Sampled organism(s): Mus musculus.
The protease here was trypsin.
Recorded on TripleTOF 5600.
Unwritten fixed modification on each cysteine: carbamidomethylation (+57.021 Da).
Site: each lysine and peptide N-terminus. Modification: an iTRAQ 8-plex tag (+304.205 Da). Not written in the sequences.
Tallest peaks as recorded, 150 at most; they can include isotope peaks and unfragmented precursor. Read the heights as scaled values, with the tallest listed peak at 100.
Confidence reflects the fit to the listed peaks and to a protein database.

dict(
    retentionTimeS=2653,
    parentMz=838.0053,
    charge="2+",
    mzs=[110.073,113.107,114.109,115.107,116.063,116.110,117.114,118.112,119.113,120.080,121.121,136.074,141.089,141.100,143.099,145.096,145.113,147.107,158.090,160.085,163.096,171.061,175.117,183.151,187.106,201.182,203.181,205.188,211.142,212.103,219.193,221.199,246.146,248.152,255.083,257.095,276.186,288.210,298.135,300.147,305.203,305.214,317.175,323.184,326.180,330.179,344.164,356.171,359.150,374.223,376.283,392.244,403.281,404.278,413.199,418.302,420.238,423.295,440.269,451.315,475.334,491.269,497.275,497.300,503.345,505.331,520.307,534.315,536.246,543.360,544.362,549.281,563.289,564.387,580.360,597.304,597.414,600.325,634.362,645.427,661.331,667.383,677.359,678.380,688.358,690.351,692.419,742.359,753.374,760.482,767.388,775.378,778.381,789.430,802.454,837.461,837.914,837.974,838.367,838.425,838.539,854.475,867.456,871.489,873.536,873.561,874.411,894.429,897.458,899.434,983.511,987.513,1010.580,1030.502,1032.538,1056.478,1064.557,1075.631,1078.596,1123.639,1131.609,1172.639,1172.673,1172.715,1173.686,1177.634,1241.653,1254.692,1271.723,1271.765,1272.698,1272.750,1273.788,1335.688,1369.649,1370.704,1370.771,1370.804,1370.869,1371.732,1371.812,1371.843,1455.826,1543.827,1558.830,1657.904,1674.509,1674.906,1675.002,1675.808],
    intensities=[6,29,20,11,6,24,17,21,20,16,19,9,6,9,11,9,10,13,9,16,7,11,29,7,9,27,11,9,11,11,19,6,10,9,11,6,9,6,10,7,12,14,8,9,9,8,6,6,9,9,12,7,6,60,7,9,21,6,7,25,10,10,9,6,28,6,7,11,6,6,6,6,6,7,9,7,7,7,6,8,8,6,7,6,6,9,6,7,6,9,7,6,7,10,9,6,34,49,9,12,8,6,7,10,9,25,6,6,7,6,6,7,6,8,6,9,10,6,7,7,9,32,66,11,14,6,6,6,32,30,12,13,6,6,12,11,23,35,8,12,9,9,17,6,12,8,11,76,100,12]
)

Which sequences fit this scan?
VVPSDLYPLVLR
Est. probability: 0.99

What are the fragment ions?
113.107 [reporter]; 114.109 [reporter]; 115.107 [reporter]; 116.110 [reporter]; 117.114 [reporter]; 118.112 [reporter]; 119.113 [reporter]; 121.121 [reporter]; 136.074 [Y immonium]; 158.090 [y1-NH3]; 175.117 [y1]; 376.283 [a1]; 404.278 [b1]; 413.199 [PSDL internal]; 423.295 [PLVL internal]; 503.345 [b2]; 597.414 [y5]; 760.482 [y6]; 802.454 [b5]; 873.561 [y7]; 1078.596 [b7]; 1172.673 [y10]; 1173.686 [y10 M+1]; 1254.692 [y11-NH3]; 1271.723 [y11]; 1675.002 [precursor]

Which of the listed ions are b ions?
b1, b2, b5 and b7.

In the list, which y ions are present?
y1, y5, y6, y7, y10 and y11.